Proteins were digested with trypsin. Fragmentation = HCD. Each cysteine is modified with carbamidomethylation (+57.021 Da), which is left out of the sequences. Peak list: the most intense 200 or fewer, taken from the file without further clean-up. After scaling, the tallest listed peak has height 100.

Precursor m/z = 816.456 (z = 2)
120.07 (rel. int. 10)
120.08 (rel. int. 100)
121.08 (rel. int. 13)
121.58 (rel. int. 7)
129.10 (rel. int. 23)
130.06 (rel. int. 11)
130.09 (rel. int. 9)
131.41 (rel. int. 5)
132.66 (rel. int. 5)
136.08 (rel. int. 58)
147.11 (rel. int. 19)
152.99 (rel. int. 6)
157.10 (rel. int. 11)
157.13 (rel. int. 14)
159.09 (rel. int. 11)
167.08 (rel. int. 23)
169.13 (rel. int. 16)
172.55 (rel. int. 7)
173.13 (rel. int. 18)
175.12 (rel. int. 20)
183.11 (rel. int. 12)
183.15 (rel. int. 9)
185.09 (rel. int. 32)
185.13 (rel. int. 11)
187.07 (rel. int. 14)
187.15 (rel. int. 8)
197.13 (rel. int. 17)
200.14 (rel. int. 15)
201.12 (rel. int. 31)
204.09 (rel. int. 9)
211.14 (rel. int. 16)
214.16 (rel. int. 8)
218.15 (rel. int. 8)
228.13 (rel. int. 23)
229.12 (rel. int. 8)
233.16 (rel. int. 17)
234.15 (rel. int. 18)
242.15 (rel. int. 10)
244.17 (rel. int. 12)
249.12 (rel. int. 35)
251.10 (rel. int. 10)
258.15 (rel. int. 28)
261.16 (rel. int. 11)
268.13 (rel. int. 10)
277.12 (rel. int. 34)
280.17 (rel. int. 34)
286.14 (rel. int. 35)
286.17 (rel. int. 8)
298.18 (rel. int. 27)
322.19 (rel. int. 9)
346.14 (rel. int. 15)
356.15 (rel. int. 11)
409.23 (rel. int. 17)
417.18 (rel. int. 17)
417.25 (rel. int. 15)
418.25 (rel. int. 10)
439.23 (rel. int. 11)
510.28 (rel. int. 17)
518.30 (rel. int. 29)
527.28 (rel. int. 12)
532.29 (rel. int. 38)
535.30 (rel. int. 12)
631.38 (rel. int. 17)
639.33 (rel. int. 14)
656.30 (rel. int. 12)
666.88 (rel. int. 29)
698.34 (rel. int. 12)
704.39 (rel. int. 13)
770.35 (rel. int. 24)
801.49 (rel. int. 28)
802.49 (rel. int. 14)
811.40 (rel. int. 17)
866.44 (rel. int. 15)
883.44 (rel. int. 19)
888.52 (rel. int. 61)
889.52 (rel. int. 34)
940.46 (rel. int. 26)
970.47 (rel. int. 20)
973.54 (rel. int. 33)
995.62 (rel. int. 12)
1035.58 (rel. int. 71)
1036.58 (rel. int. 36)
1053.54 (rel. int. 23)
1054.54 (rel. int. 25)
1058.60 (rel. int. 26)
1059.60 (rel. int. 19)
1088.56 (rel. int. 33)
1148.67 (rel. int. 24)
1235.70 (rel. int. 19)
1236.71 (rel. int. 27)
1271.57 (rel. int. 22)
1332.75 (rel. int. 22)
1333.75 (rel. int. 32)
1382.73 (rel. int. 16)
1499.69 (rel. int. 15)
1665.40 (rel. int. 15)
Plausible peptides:
* ADIPSLFSGLLNGLSK, 99%
Observed mass: 1630.897 Da
Termini: one end was not made by the enzyme
Peak labels: y1 147.11; y2 234.15; y5 518.30; y6 631.38; y8 801.49; y9 888.52; y10 1035.58; y11 1148.67; y12 1235.70; y13 1332.75; y13^2 666.88; b2 187.07; y1-18 129.10; y1-17 130.09; internal-SGL 258.15; internal-IPS-18 280.17; internal-IPS 298.18; immonium F 120.08; immonium F M+1 121.08; y8 M+1 802.49; y9 M+1 889.52; y10 M+1 1036.58; y12 M+1 1236.71; y13 M+1 1333.75